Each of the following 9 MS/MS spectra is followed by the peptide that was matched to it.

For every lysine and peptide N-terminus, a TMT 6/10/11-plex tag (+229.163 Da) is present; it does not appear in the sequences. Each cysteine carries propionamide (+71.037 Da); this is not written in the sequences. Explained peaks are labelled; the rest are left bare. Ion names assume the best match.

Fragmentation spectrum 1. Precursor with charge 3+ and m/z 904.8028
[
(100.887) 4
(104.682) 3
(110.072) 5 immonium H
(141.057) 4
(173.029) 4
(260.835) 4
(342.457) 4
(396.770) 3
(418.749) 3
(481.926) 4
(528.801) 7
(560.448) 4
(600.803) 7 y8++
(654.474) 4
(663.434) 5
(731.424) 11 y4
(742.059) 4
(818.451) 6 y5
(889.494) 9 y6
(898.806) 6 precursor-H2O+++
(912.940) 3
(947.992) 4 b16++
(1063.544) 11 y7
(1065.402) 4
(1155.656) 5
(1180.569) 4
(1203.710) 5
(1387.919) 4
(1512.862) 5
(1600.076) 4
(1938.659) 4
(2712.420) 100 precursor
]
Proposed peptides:
1. SVSPGVTQAVVEEHCASPEEK, probability 0.90
Calculated monoisotopic mass: 2711.3842 Da | Error: +0.9 ppm | Backbone bonds with an ion: 5 of 20

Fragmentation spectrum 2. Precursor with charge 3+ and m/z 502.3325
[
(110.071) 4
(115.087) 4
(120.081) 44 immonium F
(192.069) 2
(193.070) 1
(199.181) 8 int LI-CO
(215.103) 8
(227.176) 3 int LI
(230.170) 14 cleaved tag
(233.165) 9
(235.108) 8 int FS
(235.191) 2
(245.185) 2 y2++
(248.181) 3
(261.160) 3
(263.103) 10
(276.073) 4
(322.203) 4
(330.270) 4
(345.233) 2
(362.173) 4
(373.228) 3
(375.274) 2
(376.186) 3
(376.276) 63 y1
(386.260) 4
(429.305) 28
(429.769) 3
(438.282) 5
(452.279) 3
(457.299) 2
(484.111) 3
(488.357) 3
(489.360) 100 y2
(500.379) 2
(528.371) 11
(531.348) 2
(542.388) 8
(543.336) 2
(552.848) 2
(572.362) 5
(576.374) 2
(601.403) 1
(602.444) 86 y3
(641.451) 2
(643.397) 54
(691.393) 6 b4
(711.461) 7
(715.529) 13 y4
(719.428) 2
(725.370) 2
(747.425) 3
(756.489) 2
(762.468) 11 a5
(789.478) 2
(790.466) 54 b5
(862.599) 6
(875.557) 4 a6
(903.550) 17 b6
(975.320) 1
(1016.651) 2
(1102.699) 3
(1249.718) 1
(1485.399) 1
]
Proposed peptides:
1. LFSNVLILK, probability 0.95
Calculated monoisotopic mass: 1503.9794 Da | Error: -2.5 ppm | Backbone bonds with an ion: 5 of 8

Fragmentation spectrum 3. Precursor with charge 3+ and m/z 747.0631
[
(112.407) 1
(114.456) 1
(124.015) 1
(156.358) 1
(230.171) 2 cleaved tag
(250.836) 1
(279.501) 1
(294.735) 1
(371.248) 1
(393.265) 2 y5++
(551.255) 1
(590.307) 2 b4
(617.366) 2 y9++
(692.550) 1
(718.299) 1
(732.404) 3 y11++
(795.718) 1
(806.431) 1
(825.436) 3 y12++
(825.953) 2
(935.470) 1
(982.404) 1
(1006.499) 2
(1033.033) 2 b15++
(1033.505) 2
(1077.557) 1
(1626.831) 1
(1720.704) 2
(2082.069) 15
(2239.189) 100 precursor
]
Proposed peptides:
1. STGDWTEAFTEGKPVR, probability 0.90
Calculated monoisotopic mass: 2238.1686 Da | Error: -0.5 ppm | Backbone bonds with an ion: 5 of 15

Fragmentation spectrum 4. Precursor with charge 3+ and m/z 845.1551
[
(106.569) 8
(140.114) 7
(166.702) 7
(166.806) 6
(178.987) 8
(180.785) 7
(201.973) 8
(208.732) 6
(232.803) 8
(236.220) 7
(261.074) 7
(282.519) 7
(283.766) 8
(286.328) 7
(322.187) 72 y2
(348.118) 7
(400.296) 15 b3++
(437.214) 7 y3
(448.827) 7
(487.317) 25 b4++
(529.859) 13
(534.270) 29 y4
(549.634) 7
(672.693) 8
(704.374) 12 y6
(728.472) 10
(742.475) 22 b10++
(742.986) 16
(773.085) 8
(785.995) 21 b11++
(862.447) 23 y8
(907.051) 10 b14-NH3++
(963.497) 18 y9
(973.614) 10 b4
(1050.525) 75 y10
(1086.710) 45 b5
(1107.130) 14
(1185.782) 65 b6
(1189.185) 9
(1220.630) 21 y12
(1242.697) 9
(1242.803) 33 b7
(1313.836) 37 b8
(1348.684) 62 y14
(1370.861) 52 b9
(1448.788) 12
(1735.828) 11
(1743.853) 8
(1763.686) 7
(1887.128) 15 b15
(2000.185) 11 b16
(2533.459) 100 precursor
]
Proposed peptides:
1. KVICLVGAGISTSAGIPDFR, probability 0.99
Calculated monoisotopic mass: 2532.4504 Da | Error: -2.7 ppm | Backbone bonds with an ion: 15 of 19

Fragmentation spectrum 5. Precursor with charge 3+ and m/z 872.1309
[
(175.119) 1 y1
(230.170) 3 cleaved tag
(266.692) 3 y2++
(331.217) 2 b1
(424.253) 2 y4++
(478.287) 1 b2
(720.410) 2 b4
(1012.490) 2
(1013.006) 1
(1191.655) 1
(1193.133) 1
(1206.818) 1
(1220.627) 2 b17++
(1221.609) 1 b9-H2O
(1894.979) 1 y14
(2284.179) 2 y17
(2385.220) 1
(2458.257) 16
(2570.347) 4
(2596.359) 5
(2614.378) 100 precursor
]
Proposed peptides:
1. TFLETSTETALTNEWEKR, probability 0.90
Calculated monoisotopic mass: 2613.3692 Da | Error: +0.6 ppm | Backbone bonds with an ion: 6 of 17

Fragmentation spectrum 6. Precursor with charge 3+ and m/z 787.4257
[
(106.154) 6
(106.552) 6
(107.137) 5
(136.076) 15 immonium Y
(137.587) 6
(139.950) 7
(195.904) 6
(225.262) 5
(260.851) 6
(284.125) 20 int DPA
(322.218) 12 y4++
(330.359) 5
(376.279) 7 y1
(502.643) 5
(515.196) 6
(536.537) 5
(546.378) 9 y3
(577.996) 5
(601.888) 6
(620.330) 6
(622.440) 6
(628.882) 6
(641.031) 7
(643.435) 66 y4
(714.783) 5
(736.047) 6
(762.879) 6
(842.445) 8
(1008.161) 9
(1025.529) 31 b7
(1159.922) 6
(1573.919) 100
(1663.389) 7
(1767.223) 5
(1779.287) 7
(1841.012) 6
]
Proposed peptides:
1. GM(+15.99)ILYSDPADYFVPAVK, probability 0.90
Calculated monoisotopic mass: 2359.2540 Da | Error: +0.6 ppm | Backbone bonds with an ion: 4 of 16

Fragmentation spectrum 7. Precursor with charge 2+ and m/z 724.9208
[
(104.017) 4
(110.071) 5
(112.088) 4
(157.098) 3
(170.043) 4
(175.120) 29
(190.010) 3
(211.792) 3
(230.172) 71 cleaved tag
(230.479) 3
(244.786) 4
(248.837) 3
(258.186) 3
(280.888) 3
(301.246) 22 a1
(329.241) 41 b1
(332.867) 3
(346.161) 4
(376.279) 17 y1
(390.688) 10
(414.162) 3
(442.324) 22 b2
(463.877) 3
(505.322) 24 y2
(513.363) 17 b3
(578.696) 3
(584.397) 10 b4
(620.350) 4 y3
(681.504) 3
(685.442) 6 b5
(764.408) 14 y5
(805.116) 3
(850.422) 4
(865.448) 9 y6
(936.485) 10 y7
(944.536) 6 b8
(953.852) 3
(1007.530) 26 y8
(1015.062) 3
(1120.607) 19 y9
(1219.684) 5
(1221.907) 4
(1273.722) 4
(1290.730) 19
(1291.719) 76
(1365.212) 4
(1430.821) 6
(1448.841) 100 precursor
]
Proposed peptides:
1. VIAATGSDEK, probability 0.99
Calculated monoisotopic mass: 1447.8288 Da | Error: -1.2 ppm | Backbone bonds with an ion: 8 of 9

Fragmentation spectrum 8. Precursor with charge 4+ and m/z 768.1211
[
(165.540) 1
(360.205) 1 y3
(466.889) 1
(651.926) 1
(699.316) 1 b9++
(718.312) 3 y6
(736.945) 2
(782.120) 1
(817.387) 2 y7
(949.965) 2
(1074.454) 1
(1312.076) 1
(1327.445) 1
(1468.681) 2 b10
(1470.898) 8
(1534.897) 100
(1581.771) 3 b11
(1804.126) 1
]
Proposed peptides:
1. HCAYEHDIQALSTQVQQVQDDGQR, probability 0.90
Calculated monoisotopic mass: 3068.4573 Da | Error: -0.7 ppm | Backbone bonds with an ion: 6 of 23

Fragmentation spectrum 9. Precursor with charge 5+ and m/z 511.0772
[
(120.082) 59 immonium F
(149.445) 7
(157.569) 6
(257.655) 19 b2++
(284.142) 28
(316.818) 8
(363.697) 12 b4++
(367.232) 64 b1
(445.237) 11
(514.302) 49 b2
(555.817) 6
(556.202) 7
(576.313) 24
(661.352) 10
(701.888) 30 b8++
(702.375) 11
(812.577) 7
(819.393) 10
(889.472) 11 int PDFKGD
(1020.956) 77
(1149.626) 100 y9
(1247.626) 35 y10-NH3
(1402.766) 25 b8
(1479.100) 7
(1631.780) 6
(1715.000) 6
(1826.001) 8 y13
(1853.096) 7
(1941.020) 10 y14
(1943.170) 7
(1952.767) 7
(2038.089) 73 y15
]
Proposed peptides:
1. HFPDFKGDPHRLEDVQR, probability 0.90
Calculated monoisotopic mass: 2550.3497 Da | Error: -0.0 ppm | Backbone bonds with an ion: 5 of 16

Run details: The sample derives from Mus musculus. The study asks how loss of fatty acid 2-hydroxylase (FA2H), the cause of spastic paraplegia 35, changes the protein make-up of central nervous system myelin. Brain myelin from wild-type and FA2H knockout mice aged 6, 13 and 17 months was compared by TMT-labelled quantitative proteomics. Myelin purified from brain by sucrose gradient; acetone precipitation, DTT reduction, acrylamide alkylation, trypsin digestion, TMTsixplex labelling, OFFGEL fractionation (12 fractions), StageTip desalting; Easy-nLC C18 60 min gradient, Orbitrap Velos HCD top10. enzyme=trypsin. The spectra were recorded on LTQ Orbitrap Velos. Processing: isotope clusters collapsed and converted to charge 1; other peaks left as measured.